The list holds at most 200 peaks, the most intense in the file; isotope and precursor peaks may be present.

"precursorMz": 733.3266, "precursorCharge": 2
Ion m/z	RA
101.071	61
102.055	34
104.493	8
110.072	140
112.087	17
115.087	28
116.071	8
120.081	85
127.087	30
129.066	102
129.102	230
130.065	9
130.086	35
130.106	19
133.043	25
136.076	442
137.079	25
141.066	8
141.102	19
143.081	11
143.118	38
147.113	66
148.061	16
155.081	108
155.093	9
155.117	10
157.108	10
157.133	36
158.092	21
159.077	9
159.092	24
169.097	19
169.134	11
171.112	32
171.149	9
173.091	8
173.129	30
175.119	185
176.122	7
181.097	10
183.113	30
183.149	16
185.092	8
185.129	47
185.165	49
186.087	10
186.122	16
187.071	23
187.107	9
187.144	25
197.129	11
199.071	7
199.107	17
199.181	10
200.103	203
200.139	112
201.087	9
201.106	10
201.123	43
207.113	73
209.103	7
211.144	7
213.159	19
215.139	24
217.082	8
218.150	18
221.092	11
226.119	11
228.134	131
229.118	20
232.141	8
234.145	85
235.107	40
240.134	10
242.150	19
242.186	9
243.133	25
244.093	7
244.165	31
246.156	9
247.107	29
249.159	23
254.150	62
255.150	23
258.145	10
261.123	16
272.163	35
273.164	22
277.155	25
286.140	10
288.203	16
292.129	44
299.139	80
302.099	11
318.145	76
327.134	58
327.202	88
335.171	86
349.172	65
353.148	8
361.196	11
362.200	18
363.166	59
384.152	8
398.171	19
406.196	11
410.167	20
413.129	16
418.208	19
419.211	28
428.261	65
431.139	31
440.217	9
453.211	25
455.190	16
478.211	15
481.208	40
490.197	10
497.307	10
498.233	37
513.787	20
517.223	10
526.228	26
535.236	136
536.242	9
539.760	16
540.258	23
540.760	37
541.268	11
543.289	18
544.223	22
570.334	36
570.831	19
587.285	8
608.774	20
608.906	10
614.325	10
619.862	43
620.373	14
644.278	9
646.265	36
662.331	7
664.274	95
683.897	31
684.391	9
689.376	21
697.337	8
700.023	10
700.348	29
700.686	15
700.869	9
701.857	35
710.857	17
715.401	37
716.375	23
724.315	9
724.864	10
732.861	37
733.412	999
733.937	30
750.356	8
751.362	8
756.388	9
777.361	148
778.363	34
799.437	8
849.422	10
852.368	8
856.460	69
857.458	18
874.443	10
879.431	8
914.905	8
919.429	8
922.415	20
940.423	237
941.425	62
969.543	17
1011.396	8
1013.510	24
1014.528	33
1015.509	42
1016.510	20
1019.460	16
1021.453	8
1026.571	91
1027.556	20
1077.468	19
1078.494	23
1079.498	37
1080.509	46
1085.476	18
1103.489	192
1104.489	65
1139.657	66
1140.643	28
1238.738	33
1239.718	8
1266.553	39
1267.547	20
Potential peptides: {"GAAYYYLEGEDSK": "99%"}
Modified residues: none | Formula: C66H92N14O24 | Precursor mass error: -1.5 ppm | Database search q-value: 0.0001 | Residues whose order the peaks leave open: G1-A2
Marked peaks: a(2)+ 101.07; imm E 102.06; b(2)+ 129.07; y(1)-H2O+ 129.10; y(1)-NH3+ 130.09; y(1)-H2O+ iso1 130.11; imm Y 136.08; imm Y iso1 137.08; y(1)+ 147.11; b(3)+ 200.10; b(3)+ iso1 201.11; y(2)+ 234.15; internal GED 302.10; a(4)+ 335.17; y(3)+ 349.17; b(4)+ 363.17; internal AYY 398.17; internal YLE 406.20; internal EGED 431.14; internal YYL 440.22; y(4)+ 478.21; internal YYY 490.20; a(5)+ 498.23; y(5)-H2O+ 517.22; b(5)+ 526.23; y(5)+ 535.24; y(5)+ iso1 536.24; y(6)-H2O+ 646.27; y(6)+ 664.27; y(7)+ 777.36; y(7)+ iso1 778.36; y(8)-H2O+ 922.42; y(8)+ 940.42; y(8)+ iso1 941.43; y(9)-H2O+ 1085.48; y(9)+ 1103.49; y(9)+ iso1 1104.49; y(10)+ 1266.55; y(10)+ iso1 1267.55

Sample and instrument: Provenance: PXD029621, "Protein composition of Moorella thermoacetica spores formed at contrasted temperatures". Sample: Moorella thermoacetica ATCC 39073. The study asks how sporulation temperature affects the structure and protein composition of Moorella thermoacetica spores. Spores were produced at the optimal (55 °C) or low-limit (45 °C) temperature, and total spore protein extracts were compared by label-free shotgun proteomics on three biological replicates per temperature. Experimental condition: strain: ATCC 39073; material: spores; treatment: sporulation at 55 °C; medium: meat liver agar; extract: total spore protein extract. The sample was digested using trypsin. Spectra from Exactive Plus, fragmentation method HCD.